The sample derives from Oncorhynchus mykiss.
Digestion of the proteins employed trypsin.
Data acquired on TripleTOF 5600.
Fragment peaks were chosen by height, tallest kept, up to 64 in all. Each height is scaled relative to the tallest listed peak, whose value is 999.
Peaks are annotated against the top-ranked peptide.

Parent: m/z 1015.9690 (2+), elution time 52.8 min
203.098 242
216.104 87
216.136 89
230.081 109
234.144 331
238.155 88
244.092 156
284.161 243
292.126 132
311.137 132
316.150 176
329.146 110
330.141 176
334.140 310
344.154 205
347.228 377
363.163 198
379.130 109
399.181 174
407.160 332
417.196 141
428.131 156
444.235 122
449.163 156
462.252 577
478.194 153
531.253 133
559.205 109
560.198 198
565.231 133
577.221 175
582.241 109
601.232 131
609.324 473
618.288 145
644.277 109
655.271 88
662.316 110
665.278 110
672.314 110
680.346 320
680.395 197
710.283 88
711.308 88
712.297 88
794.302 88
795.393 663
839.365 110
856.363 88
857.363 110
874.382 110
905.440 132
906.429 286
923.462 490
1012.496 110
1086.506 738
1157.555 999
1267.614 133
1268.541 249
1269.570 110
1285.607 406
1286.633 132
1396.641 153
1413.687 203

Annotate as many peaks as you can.
- 216.14: y2-18
- 234.14: y2
- 244.09: internal-QD
- 284.16: b3-18
- 316.15: internal-TVD
- 329.15: internal-VDN
- 330.14: internal-NSQ
- 334.14: internal-DAF
- 344.15: internal-SQQ
- 347.23: y3
- 363.16: internal-QAY
- 399.18: b4-18
- 417.20: b4
- 449.16: internal-DAFD
- 462.25: y4
- 478.19: internal-AYQD
- 609.32: y5
- 795.39: y7
- 856.36: b8-18
- 857.36: b8-17
- 874.38: b8
- 905.44: y8-18
- 906.43: y8-17
- 923.46: y8
- 1086.51: y9
- 1157.56: y10
- 1267.61: y11-18
- 1285.61: y11
- 1396.64: y12-17
- 1413.69: y12

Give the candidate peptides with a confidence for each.
  TTVDNSQQAYQDAFDISK	firm, 99%